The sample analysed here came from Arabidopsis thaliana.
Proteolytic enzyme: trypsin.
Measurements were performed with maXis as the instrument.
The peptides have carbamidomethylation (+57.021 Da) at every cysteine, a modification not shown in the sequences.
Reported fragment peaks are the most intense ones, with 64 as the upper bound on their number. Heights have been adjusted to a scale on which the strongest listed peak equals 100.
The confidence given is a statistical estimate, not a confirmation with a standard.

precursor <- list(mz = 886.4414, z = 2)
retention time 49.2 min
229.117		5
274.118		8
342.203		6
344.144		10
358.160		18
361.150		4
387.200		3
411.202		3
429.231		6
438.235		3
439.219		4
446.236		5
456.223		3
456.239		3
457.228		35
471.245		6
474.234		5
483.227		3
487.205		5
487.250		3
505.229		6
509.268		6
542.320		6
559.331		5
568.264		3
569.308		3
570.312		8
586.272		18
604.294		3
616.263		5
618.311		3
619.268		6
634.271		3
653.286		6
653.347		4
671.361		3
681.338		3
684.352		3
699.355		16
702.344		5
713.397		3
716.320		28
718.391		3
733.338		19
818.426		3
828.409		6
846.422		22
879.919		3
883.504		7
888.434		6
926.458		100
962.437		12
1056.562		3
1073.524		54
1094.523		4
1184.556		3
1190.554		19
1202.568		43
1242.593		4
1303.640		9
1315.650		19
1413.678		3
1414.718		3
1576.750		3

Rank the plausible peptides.
- IDEVIEFPLPGEEER: 99%

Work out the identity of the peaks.
229.117 is b2, 342.203 is EVI internal, 344.144 is DEV internal, 358.160 is b3, 429.231 is a4, 439.219 is b4-H2O, 457.228 is b4, 471.245 is EVIE internal, 542.320 is a5, 570.312 is b5, 619.268 is y5, 671.361 is a6, 681.338 is b6-H2O, 699.355 is b6, 716.320 is y6, 818.426 is a7, 828.409 is b7-H2O, 846.422 is b7, 926.458 is y8, 1056.562 is b9, 1073.524 is y9, 1184.556 is y10-H2O, 1202.568 is y10, 1315.650 is y11, 1414.718 is y12

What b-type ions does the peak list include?
b2, b3, b4, b5, b6, b7 and b9.